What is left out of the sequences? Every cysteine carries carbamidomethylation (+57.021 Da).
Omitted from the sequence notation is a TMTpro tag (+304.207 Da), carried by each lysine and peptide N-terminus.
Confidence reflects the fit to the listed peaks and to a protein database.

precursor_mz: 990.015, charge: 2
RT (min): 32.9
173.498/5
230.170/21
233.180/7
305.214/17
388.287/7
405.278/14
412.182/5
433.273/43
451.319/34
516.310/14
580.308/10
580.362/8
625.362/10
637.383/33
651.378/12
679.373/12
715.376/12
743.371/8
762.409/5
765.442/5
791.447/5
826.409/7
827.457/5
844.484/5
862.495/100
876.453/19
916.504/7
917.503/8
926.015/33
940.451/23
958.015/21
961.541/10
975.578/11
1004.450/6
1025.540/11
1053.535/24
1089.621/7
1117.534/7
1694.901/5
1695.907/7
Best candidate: QM[+15.9949]YM[+15.9949]NLPQGEK, 99%
Molecular formula: C73[13C]14H141N17[15N]4O26S2 | Monoisotopic mass: 1978.0149 Da | Intensity explained: 70% | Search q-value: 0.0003 | Residues the ladder does not order: none
Peak assignments:
305.214 whole tag
405.278 a1
412.182 internal PQGE
433.273 b1
451.319 y1
516.310 b2-64
580.308 b2
580.362 y2
637.383 y3
679.373 b3-64
715.376 a3
743.371 b3
765.442 y4
826.409 b4-64
844.484 y5-18
862.495 y5
940.451 b5-64
958.015 parent-64^2
975.578 y6
1004.450 b5
1053.535 b6-64
1089.621 y7
1117.534 b6

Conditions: Biological source: Rattus norvegicus. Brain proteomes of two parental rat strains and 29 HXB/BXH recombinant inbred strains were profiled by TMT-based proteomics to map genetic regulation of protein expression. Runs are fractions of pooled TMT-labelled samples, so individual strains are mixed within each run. Conditions of this sample: material: whole brain. The digestion used trypsin. Fragmentation: HCD; instrument: Orbitrap Fusion.